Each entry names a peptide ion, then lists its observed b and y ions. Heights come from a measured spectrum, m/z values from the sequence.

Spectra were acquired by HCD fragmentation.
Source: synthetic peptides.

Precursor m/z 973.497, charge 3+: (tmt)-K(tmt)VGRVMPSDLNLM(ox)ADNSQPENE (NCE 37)
1428.840/11.0 = b9
1216.146/9.0 = b18^2+
1152.116/7.0 = b17^2+
1129.728/9.0 = b6
1108.600/10.0 = b16^2+
1051.579/20.0 = b15^2+
994.065/5.0 = b14^2+
958.547/19.0 = b13^2+
899.619/3.0 = b4
885.029/39.0 = b12^2+
828.487/87.0 = b11^2+
771.466/15.0 = b10^2+
714.924/100.0 = b9^2+
657.410/5.0 = b8^2+
587.428/12.0 = b1
565.368/8.0 = b6^2+
488.199/91.0 = y4
450.313/4.0 = b4^2+
391.146/7.0 = y3
262.103/42.0 = y2
148.060/7.0 = y1

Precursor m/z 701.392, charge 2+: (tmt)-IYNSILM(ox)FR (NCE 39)
1059.529/7.0 = y8
933.561/41.0 = b6
820.477/65.0 = b5
707.393/75.0 = b4
620.361/33.0 = b3
506.318/29.0 = b2
343.254/100.0 = b1
322.187/30.0 = y2
175.119/71.0 = y1

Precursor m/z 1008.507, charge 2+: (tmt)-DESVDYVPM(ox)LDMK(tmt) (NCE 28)
1509.698/13.3 = b11
1356.674/6.7 = y9
1241.647/20.0 = y8
1078.584/6.7 = y7
1037.499/100.0 = b7
979.515/73.3 = y6
938.430/40.0 = b6
775.367/60.0 = b5
660.340/13.3 = b4
561.272/6.7 = b3
507.316/60.0 = y2
474.240/13.3 = b2
376.276/13.3 = y1
345.197/13.3 = b1

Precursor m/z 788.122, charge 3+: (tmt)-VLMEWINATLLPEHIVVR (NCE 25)
1513.865/2.9 = b11
1400.781/2.9 = b10
1361.790/5.9 = y12
1287.697/2.9 = b9
1186.649/2.9 = b8
1176.710/8.8 = y10
1075.662/14.7 = y9
1001.569/17.7 = b6
962.578/26.5 = y8
888.485/23.5 = b5
849.494/100.0 = y7
752.441/2.9 = y6
702.406/14.7 = b4
681.399/5.9 = y12^2+
588.859/2.9 = y10^2+
573.363/2.9 = b3
538.335/2.9 = y9^2+
481.793/8.8 = y8^2+
425.251/23.5 = y7^2+

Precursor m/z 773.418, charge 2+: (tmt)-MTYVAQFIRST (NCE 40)
1185.626/22.0 = y10
1183.638/6.0 = b8
1084.579/17.0 = y9
1070.554/12.0 = b7
923.486/67.0 = b6
921.515/11.0 = y8
822.447/20.0 = y7
795.427/63.0 = b5
751.410/15.0 = y6
724.390/95.0 = b4
713.889/3.0 = b10^2+
670.373/12.0 = b9^2+
625.322/100.0 = b3
623.351/10.0 = y5
476.283/10.0 = y4
462.258/61.0 = b2
461.261/4.0 = y8^2+
363.199/24.0 = y3
361.211/79.0 = b1
207.098/9.0 = y2
120.066/4.0 = y1
104.052/1.0 = imm M

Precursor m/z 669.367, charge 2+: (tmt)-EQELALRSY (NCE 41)
979.521/23.0 = y8
913.519/22.0 = b6
851.462/9.0 = y7
800.435/80.0 = b5
729.398/76.0 = b4
722.420/23.0 = y6
616.314/100.0 = b3
538.298/7.0 = y4
535.314/8.0 = b7^2+
487.271/23.0 = b2
425.214/9.0 = y3
359.213/33.0 = b1
269.113/9.0 = y2
182.081/10.0 = y1

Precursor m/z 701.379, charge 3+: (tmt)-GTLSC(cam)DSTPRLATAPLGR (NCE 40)
1051.493/19.0 = b8
964.509/16.0 = b17^2+
950.445/23.0 = b7
935.998/5.0 = b16^2+
908.473/5.0 = y17^2+
879.456/5.0 = b15^2+
863.413/82.0 = b6
857.949/9.0 = y16^2+
830.930/35.0 = b14^2+
801.407/6.0 = y15^2+
798.483/41.0 = y8
795.411/30.0 = b13^2+
757.891/5.0 = y14^2+
748.386/11.0 = b5
744.888/8.0 = b12^2+
709.369/4.0 = b11^2+
685.399/42.0 = y7
677.875/4.0 = y13^2+
652.827/7.0 = b10^2+
620.362/100.0 = y12^2+
614.362/23.0 = y6
588.355/35.0 = b4
576.846/2.0 = y11^2+
526.322/22.0 = y10^2+
513.314/20.0 = y5
501.323/36.0 = b3
442.277/26.0 = y4
388.239/28.0 = b2
345.224/2.0 = y3
287.192/12.0 = b1
232.140/10.0 = y2
221.642/2.0 = y4^2+
175.119/79.0 = y1

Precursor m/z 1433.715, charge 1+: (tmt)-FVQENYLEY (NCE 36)
1252.641/3.0 = b8
1123.599/6.0 = b7
1010.514/23.0 = b6
847.451/74.0 = b5
733.408/53.0 = b4
604.366/59.0 = b3
476.307/68.0 = b2
377.239/100.0 = b1

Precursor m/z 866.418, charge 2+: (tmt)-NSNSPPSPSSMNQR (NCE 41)
1388.622/16.0 = y13
1301.590/7.0 = y12
1187.547/24.0 = y11
1184.574/4.0 = b10
1100.515/85.0 = y10
1003.463/41.0 = y9
913.458/22.0 = b7
906.410/13.0 = y8
819.378/47.0 = y7
729.373/5.0 = b5
722.325/8.0 = y6
635.293/11.0 = y5
632.320/100.0 = b4
550.761/6.0 = y10^2+
548.261/11.0 = y4
545.288/94.0 = b3
431.245/44.0 = b2
417.220/11.0 = y3
410.193/7.0 = y7^2+
344.213/68.0 = b1
303.178/14.0 = y2
175.119/45.0 = y1

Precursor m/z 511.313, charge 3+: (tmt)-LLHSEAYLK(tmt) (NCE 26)
1043.572/1.0 = b7
939.535/5.0 = y6
880.509/4.0 = b6
852.503/8.0 = y5
809.472/2.0 = b5
723.460/27.0 = y4
680.429/2.0 = b4
652.423/37.0 = y3
593.397/15.0 = b3
578.832/10.0 = b8^2+
538.801/2.0 = y7^2+
522.290/42.0 = b7^2+
489.360/53.0 = y2
470.271/2.0 = y6^2+
456.338/11.0 = b2
440.758/100.0 = b6^2+
426.755/4.0 = y5^2+
405.240/53.0 = b5^2+
376.276/42.0 = y1
362.234/1.0 = y4^2+
343.254/1.0 = b1
340.718/19.0 = b4^2+
326.715/7.0 = y3^2+
297.202/17.0 = b3^2+

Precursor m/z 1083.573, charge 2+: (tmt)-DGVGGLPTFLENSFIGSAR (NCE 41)
1821.949/15.0 = y18
1665.859/12.0 = y16
1438.733/45.0 = y13
1240.632/5.0 = y11
1093.564/5.0 = y10
1073.583/9.0 = b9
980.480/9.0 = y9
926.514/12.0 = b8
851.437/22.0 = y8
737.394/12.0 = y7
728.414/55.0 = b6
650.362/5.0 = y6
615.330/100.0 = b5
558.308/30.0 = b4
503.294/4.0 = y5
501.287/30.0 = b3
402.219/50.0 = b2
390.210/13.0 = y4
345.197/47.0 = b1
175.119/27.0 = y1

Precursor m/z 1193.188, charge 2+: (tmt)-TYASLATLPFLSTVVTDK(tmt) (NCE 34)
1892.094/2.0 = y16
1821.057/2.0 = y15
1734.025/2.0 = y14
1694.957/1.0 = b14
1620.941/10.0 = y13
1595.888/1.0 = b13
1549.904/14.0 = y12
1494.841/1.0 = b12
1448.856/15.0 = y11
1407.808/4.0 = b11
1335.772/100.0 = y10
1294.724/5.0 = b10
1238.719/5.0 = y9
1147.656/2.0 = b9
1091.651/8.0 = y8
1050.603/51.0 = b8
978.567/21.0 = y7
937.519/67.0 = b7
891.535/10.0 = y6
836.472/57.0 = b6
790.487/11.0 = y5
765.434/45.0 = b5
691.419/26.0 = y4
668.390/2.0 = y10^2+
652.350/38.0 = b4
592.350/31.0 = y3
565.318/30.0 = b3
494.281/20.0 = b2
491.303/16.0 = y2
376.276/79.0 = y1
331.218/17.0 = b1

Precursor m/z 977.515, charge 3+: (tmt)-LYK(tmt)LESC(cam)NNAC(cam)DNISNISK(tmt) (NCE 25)
1350.688/6.0 = y10
1294.646/8.0 = y18^2+
1279.651/23.0 = y9
1278.135/15.0 = b18^2+
1234.619/51.0 = b17^2+
1178.077/25.0 = b16^2+
1121.056/25.0 = b15^2+
1119.621/18.0 = y8
1077.540/100.0 = b14^2+
1020.998/58.0 = b13^2+
1004.594/49.0 = y7
963.976/81.0 = b12^2+
906.463/37.0 = b11^2+
890.551/16.0 = y6
826.448/44.0 = b10^2+
790.929/23.0 = b9^2+
777.467/95.0 = y5
733.908/8.0 = b8^2+
690.435/27.0 = y4
676.886/10.0 = b7^2+
596.871/8.0 = b6^2+
576.392/16.0 = y3
553.355/25.0 = b5^2+
463.308/67.0 = y2
376.276/24.0 = y1
343.254/10.0 = b1

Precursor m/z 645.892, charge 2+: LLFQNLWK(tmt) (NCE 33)
1064.609/7.0 = y6
917.541/12.0 = y5
789.482/46.0 = y4
729.429/3.0 = b6
675.439/30.0 = y3
616.345/5.0 = b5
562.355/100.0 = y2
376.276/65.0 = y1
374.244/4.0 = b3
227.175/30.0 = b2